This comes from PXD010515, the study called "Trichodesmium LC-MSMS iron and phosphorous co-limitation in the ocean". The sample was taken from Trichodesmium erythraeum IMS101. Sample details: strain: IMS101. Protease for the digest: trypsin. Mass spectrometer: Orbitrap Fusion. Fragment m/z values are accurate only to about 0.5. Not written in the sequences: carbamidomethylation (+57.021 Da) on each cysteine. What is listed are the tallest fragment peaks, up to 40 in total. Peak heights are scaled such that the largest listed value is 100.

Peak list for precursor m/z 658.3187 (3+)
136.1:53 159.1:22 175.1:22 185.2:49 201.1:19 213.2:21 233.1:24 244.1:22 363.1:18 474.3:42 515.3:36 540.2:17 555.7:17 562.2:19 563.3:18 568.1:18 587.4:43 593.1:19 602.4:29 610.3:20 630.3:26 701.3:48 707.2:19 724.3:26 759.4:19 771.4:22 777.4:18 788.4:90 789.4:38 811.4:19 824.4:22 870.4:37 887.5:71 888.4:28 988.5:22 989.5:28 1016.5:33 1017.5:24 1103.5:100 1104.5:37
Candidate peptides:
  YSEFTNSQEVNSIWLR, probable, 90%
Monoisotopic mass: 1971.9327 Da | Explained intensity: 48% | Cleavages seen: 6 of 15 | From protein: DUF1092 family protein (Tery_4728, Q10VN5) | Order not shown by the fragments: Y1-Q8, N11-S12, W14-L15
Peak annotations: 136.1 = Imm-Y, 159.1 = Imm-W, 175.1 = y1, 233.1 = b2-H2O, 474.3 = y3, 587.4 = y4, 593.1 = b10²⁺, 610.3 = b5-H2O, 724.3 = b6-H2O or y12²⁺, 771.4 = y6-NH3, 788.4 = y6, 789.4 = y6+i, 811.4 = b7-H2O, 887.5 = y7, 888.4 = y7+i, 1016.5 = y8, 1017.5 = y8+i